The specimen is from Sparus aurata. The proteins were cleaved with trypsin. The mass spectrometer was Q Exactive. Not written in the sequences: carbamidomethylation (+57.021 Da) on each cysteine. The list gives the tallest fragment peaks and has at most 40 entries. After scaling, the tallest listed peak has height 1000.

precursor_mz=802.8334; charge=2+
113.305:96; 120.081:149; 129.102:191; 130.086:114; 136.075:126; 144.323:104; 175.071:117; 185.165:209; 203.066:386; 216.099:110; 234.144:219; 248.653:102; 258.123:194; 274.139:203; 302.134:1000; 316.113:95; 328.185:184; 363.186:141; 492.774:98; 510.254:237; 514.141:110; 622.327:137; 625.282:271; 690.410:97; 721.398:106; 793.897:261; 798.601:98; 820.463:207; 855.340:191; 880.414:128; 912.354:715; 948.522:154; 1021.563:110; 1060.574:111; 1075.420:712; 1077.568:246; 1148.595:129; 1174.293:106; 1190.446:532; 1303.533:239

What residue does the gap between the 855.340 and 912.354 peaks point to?
The gap amounts to 57.014; the matching residue is glycine (G) at residue mass 57.021.

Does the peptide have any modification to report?
No modifications to list.

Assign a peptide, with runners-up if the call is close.
1. SDVLDYGDDDFESK (confidence 0.99)

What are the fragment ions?
120.081 = Imm-F | 129.102 = y1-H2O | 130.086 = y1-NH3 | 136.075 = Imm-Y | 175.071 = a2 | 203.066 = b2 | 234.144 = y2 | 274.139 = a3 | 302.134 = b3 | 328.185 = internal DVL | 363.186 = y3 | 510.254 = y4 | 625.282 = y5 | 855.340 = y7 | 912.354 = y8 | 1075.420 = y9 | 1190.446 = y10 | 1303.533 = y11

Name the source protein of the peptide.
Protein disulfide-isomerase (PDIA3, A0A671XUZ4), residues 21 to 34.